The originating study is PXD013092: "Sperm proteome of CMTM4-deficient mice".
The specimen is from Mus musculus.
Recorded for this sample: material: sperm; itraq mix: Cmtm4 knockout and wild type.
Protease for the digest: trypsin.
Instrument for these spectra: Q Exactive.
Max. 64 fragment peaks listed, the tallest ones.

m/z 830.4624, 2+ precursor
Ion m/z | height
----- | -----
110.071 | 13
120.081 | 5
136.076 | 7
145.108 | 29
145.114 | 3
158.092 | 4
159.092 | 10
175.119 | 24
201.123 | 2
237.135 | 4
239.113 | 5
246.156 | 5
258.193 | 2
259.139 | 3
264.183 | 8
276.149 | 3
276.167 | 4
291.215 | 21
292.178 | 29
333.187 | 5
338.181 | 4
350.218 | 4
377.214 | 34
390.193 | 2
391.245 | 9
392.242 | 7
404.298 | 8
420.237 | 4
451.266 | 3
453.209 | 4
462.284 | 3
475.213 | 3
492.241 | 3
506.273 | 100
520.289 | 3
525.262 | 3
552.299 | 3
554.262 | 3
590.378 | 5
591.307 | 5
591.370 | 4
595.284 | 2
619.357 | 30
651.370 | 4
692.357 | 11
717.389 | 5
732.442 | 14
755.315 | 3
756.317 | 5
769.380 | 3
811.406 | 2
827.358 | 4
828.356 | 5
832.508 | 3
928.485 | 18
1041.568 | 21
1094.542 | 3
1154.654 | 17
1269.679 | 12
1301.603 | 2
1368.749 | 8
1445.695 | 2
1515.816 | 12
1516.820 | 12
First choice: [iTRAQ4plex]-FVDILVHTVDTTR [high, 99%]
PTMs: an iTRAQ 4-plex tag on the N-terminus | Calculated mass: 1658.9114 Da | Precursor mass error: -0.7 ppm | Bonds covered: 11 of 12 | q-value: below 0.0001 | Taxon: Mus musculus | Order taken from the database: V6-H7
Peaks accounted for: 110.071 is Imm-H | 120.081 is Imm-F | 145.108 is whole tag | 158.092 is y1-NH3 | 175.119 is y1 | 201.123 is int(TV) | 237.135 is int(VH) | 239.113 is int(HT) | 259.139 is y2-NH3 | 264.183 is a1 | 276.167 is y2 | 292.178 is b1 | 338.181 is int(VHT) | 350.218 is int(LVH) | 377.214 is y3 | 391.245 is b2 | 451.266 is int(LVHT) | 453.209 is int(HTVD) | 475.213 is y4-NH3 | 492.241 is y4 | 506.273 is b3 | 591.307 is y5 | 619.357 is b4 | 692.357 is y6 | 732.442 is b5 | 811.406 is y7-H2O | 928.485 is y8 | 1041.568 is y9 | 1154.654 is y10 | 1269.679 is y11 | 1368.749 is y12